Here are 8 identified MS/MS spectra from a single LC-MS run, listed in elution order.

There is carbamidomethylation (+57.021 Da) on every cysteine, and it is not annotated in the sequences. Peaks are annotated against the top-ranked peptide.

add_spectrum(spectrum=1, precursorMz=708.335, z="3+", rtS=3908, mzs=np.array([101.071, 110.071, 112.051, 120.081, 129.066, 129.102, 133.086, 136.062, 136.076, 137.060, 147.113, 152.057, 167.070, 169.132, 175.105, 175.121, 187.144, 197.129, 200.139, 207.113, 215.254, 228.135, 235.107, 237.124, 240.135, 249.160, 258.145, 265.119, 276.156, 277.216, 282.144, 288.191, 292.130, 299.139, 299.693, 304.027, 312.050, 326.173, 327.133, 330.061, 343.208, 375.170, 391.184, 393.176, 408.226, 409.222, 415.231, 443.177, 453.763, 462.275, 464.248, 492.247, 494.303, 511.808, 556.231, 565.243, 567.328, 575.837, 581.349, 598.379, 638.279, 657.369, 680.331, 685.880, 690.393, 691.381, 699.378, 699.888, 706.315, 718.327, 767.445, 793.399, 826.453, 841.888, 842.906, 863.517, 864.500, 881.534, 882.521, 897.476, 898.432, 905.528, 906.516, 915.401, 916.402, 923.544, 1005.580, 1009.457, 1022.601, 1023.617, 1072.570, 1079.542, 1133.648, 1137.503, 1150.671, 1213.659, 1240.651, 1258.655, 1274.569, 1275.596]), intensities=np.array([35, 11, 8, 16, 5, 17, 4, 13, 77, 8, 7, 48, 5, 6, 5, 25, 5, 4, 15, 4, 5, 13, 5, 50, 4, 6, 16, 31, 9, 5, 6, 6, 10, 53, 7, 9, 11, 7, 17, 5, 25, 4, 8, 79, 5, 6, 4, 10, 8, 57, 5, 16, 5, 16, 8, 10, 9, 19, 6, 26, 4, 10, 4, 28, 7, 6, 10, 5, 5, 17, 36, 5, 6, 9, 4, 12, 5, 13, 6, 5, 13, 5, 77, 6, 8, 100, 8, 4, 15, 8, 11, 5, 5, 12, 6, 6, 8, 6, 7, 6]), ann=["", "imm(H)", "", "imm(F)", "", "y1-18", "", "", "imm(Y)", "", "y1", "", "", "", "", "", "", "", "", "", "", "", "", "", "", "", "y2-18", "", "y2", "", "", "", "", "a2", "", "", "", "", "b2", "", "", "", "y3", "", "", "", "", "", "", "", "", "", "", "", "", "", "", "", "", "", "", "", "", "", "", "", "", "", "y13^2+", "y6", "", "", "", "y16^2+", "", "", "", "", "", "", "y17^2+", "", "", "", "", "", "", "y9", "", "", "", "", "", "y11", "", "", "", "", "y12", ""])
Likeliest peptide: YYITGLHHGASGFPTEDEK picked at isotope +1, 98%

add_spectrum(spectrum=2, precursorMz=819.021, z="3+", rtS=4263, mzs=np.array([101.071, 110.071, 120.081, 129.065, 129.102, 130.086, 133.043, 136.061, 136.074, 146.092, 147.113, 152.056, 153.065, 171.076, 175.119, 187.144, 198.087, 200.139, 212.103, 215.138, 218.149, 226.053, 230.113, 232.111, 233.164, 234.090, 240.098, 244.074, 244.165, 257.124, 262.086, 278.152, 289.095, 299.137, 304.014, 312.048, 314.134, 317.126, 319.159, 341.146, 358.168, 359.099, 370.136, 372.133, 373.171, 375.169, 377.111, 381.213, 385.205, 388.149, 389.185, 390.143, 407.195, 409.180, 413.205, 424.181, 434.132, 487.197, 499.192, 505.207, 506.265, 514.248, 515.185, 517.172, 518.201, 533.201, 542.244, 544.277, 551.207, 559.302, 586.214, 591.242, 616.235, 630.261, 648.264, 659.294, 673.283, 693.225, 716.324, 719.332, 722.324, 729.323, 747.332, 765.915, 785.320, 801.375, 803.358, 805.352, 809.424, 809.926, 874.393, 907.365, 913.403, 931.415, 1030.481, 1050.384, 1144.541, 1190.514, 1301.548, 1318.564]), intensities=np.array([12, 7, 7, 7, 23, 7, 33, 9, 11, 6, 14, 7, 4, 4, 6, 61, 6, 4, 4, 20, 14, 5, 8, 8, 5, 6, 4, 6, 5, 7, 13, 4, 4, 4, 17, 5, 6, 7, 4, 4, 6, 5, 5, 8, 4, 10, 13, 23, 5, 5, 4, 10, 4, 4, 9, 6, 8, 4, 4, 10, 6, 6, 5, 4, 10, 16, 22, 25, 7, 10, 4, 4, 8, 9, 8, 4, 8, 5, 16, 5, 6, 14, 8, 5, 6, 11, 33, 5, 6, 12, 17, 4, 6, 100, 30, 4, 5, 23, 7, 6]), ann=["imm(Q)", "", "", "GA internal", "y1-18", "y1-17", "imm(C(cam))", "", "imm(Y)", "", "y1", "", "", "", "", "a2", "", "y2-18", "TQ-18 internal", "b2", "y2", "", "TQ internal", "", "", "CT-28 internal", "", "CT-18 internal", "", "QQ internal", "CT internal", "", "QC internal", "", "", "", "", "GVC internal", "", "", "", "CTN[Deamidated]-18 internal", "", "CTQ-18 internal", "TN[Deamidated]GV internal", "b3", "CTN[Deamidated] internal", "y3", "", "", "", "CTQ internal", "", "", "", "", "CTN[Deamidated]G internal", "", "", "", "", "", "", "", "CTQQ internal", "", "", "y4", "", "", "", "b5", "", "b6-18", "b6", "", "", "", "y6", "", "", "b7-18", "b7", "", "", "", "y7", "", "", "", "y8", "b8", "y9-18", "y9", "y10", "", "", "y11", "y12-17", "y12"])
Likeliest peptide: TICTN[Deamidated]GVCTQQCVGASGDYYAK picked at isotope +1, 90%

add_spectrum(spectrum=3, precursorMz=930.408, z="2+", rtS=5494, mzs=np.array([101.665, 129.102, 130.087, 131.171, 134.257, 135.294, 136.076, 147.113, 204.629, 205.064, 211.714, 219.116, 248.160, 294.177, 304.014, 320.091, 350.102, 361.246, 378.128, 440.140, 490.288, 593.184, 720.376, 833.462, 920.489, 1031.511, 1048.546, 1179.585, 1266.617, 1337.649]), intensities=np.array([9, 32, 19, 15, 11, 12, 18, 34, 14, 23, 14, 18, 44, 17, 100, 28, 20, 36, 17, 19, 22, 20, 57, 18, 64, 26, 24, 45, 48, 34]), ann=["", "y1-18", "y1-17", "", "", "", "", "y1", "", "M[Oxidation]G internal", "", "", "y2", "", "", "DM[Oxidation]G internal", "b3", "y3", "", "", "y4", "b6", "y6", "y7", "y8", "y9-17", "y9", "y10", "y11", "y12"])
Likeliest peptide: SDM[Oxidation]GDASMQSITEEITK picked at isotope +1, 99%

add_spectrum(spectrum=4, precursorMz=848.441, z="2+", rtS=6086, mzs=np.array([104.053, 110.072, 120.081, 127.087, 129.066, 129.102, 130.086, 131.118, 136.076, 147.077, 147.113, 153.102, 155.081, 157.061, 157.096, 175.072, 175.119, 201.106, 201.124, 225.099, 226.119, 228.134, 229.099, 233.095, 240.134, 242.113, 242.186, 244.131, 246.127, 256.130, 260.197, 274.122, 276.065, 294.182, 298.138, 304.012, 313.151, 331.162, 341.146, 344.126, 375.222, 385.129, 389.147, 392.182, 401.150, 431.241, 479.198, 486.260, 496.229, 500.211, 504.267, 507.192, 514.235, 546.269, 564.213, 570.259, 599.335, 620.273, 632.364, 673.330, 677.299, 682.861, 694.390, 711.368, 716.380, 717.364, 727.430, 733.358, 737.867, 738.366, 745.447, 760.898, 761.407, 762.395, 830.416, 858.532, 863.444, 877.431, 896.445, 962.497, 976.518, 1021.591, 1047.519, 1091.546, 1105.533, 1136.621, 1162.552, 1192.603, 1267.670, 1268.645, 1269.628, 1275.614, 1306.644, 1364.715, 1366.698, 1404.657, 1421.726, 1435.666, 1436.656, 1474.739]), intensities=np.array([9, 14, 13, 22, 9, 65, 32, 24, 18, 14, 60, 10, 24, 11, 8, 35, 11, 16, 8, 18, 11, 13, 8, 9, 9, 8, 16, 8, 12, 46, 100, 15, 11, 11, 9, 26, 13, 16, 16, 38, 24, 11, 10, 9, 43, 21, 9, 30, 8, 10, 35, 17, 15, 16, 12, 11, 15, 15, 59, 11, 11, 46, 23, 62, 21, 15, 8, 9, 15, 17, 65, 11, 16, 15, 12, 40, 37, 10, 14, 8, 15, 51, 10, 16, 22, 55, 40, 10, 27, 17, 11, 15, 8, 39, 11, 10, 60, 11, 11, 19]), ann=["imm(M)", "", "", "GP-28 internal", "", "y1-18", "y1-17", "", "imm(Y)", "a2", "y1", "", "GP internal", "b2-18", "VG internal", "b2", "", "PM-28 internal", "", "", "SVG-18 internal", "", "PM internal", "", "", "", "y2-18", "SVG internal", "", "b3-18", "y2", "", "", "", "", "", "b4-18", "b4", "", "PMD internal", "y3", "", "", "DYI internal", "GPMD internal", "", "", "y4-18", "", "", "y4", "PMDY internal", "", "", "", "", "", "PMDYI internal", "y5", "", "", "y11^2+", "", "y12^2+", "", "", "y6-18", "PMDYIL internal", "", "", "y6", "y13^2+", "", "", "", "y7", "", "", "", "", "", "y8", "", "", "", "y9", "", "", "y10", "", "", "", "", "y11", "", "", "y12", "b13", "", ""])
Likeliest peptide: SSVGPMDYILKEDLK picked at isotope +1, 99%

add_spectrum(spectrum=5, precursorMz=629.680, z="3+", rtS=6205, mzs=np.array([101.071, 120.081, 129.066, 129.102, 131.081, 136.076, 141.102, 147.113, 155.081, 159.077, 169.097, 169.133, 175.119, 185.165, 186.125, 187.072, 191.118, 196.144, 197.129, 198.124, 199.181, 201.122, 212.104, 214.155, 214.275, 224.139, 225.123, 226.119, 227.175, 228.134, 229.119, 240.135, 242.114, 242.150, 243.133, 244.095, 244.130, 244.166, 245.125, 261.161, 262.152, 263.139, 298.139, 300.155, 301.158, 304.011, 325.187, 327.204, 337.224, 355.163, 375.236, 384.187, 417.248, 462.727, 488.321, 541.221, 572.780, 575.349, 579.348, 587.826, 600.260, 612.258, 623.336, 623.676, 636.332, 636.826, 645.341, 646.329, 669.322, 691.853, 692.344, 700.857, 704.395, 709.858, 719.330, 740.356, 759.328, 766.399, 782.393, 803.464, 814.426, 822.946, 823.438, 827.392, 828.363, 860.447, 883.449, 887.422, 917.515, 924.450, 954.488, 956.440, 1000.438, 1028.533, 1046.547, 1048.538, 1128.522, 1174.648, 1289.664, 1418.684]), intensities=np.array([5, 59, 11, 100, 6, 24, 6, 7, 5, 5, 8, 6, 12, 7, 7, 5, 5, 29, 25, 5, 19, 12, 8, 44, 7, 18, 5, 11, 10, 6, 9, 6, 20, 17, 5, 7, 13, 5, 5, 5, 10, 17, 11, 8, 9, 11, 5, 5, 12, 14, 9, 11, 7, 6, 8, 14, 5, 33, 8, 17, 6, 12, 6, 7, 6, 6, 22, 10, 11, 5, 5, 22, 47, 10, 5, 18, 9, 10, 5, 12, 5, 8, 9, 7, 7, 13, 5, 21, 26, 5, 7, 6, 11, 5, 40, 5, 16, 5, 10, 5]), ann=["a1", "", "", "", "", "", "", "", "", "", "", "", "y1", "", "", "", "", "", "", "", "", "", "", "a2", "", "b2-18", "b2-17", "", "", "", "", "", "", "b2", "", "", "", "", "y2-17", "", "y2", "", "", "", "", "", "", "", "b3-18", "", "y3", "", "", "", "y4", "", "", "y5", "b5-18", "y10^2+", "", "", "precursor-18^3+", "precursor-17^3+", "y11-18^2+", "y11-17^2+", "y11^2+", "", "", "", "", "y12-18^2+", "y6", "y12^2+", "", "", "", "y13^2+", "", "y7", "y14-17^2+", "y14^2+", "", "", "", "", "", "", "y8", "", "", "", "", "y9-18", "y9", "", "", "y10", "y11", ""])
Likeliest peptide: QIIIEN[Deamidated]KENVESLLSR picked at isotope +1, 90%

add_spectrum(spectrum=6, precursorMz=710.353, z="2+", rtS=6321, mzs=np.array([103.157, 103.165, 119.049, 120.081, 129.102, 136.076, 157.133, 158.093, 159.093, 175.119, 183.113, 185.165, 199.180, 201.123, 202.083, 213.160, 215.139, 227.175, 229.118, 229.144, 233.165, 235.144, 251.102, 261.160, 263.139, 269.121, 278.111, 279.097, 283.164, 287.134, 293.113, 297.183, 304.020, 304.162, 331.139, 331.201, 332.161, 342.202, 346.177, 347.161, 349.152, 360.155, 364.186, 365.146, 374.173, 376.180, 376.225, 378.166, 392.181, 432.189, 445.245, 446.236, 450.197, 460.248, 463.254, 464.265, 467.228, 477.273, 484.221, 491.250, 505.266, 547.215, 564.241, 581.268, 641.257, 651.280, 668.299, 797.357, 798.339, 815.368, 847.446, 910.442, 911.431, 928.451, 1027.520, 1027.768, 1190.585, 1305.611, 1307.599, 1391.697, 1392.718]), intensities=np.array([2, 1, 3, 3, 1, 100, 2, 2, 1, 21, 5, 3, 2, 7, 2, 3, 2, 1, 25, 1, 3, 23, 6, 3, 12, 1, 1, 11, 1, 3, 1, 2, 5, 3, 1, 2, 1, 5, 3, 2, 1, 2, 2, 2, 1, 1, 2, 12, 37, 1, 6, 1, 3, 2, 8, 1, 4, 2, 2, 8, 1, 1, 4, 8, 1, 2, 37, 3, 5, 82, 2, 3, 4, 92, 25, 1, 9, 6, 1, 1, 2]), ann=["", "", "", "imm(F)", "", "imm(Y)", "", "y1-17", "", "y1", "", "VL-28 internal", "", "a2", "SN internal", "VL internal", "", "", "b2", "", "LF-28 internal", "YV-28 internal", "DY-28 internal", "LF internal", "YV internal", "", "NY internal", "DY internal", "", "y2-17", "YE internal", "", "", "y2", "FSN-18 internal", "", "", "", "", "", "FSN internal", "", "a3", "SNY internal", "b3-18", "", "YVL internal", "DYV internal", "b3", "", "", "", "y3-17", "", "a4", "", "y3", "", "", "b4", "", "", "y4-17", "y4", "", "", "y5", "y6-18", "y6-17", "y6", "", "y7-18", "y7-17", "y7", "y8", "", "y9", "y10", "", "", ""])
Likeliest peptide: LDYVLFSNYER picked at isotope +1, 99%

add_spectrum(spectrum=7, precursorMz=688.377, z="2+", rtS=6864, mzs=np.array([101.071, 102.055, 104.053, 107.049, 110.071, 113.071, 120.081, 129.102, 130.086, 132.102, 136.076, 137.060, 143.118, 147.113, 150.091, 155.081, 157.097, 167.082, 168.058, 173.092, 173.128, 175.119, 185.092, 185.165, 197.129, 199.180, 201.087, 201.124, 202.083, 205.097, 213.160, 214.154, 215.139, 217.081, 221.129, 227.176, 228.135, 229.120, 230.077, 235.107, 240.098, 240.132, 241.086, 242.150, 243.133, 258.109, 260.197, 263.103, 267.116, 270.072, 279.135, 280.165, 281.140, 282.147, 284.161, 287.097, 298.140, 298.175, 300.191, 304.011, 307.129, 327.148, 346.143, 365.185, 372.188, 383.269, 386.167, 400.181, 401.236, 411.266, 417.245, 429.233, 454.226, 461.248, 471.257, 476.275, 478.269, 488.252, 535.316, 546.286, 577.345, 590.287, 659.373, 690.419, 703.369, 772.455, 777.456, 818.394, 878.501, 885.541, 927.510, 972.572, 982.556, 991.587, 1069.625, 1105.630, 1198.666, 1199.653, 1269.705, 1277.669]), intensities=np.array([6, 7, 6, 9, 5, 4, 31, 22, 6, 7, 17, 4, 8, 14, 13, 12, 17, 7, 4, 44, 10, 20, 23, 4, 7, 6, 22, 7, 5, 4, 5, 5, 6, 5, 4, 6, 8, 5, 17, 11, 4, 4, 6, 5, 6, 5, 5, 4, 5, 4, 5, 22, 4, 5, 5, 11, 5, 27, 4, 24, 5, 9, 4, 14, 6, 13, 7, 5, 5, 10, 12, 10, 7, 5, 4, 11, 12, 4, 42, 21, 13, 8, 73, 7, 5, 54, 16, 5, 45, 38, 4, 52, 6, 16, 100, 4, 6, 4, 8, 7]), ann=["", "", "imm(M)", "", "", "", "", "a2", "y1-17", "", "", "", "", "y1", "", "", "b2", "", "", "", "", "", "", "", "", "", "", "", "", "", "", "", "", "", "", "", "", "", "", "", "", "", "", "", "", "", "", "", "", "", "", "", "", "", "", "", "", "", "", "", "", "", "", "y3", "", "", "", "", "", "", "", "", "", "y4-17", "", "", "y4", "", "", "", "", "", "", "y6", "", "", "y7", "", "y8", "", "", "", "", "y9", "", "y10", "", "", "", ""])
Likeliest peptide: VGNNITSIVLSMK, 90%

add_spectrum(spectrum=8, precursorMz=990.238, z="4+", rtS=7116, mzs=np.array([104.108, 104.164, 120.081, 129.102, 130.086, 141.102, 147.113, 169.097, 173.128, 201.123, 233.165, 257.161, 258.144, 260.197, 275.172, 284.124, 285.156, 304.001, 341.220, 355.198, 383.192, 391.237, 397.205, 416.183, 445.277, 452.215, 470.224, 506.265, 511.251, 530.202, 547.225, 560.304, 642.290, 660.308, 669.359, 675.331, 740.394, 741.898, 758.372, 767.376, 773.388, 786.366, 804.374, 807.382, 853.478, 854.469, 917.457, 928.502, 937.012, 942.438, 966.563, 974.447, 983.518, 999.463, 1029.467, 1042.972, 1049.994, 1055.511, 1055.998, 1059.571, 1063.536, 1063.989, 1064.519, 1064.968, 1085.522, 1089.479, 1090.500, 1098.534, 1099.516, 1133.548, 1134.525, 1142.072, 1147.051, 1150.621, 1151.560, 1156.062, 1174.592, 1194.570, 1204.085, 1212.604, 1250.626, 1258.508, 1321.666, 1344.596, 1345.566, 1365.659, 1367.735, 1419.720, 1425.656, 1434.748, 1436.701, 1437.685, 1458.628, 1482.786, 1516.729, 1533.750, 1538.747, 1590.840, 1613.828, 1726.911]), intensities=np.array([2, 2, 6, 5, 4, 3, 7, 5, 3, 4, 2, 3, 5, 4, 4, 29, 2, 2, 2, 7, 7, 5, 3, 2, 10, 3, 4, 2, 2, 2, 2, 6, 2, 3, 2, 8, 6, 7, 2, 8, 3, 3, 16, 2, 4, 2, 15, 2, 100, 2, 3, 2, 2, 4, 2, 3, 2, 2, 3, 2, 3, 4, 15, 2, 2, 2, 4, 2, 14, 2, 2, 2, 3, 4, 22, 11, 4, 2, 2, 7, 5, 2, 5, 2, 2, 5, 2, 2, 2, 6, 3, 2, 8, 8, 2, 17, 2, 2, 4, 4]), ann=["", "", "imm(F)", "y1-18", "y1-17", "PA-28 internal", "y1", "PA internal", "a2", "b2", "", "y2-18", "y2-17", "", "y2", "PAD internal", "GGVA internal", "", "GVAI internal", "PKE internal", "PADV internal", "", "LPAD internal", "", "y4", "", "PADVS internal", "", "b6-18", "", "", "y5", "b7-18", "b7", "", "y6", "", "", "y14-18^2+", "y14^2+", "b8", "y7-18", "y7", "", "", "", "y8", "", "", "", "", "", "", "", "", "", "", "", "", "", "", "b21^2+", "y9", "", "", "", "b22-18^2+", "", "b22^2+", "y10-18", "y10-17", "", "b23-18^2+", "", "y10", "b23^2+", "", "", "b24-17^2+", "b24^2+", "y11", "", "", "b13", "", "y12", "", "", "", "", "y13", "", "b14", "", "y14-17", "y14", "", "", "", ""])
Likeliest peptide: LSN[Deamidated]GGVMIFGHDDNPKETGGVAILPADVSFLEDDGLQK picked at isotope +1, 90%

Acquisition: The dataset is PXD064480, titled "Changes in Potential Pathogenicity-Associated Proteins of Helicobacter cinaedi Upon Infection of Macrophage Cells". In terms of species, the sample is from Helicobacter cinaedi CCUG 18818 = ATCC BAA-847. Experimental condition: strain: ATCC BAA-847. The sample was digested using trypsin. The data come from Q Exactive HF.